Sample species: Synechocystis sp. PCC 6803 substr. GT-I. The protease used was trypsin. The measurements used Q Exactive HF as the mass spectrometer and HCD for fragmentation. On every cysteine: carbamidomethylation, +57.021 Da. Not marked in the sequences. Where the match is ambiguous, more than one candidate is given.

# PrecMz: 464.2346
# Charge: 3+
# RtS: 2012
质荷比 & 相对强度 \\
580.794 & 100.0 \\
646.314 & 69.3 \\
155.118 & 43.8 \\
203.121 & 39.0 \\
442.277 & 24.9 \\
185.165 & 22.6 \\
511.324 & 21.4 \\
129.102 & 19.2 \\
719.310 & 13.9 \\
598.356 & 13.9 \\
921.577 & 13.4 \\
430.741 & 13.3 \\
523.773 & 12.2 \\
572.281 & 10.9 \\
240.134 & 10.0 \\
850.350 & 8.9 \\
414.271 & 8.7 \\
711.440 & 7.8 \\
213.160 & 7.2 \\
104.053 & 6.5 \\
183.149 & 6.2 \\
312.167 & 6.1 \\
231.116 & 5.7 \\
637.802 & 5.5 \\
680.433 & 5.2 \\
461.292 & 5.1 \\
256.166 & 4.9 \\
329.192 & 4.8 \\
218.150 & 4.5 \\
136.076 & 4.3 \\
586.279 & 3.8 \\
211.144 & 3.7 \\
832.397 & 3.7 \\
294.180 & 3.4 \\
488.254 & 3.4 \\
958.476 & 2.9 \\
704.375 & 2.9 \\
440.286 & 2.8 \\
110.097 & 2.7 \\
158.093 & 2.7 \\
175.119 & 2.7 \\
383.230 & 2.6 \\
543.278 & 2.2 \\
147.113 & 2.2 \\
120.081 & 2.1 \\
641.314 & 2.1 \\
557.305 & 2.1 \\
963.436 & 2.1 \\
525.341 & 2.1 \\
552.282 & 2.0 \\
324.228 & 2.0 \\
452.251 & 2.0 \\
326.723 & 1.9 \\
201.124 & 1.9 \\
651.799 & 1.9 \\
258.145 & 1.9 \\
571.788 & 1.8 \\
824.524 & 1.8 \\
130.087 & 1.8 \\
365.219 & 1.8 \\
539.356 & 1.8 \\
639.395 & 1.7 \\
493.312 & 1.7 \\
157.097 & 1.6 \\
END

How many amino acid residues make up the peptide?
12 residues in total.

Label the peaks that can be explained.
y10++ = 580.794; y11++ = 646.314; a2 = 203.121; y4 = 442.277; y7++ = 430.741; y9++ = 523.773; y10-NH3++ = 572.281; immonium M = 104.053; int(LP-CO) = 183.149; y3-NH3 = 312.167; b2 = 231.116; y11-NH3++ = 637.802; y3 = 329.192; int(LP) = 211.144; y8++ = 488.254; y8-NH3 = 958.476; y6 = 704.375; immonium F = 120.081; y5 = 557.305; y10-H2O++ = 571.788

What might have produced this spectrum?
{"VMNADRFDLPRG": "very high, 99%"}
Probable second peptide in the scan: LVEKPILSPPVAK, 3+, precursor 464.29. Ions: y1 = 147.113; b2 = 213.160; y2 = 218.150; y4 = 414.271; y5 = 511.324; y6 = 598.356; b6 = 680.433; y7 = 711.440; y8 = 824.524; y9 = 921.577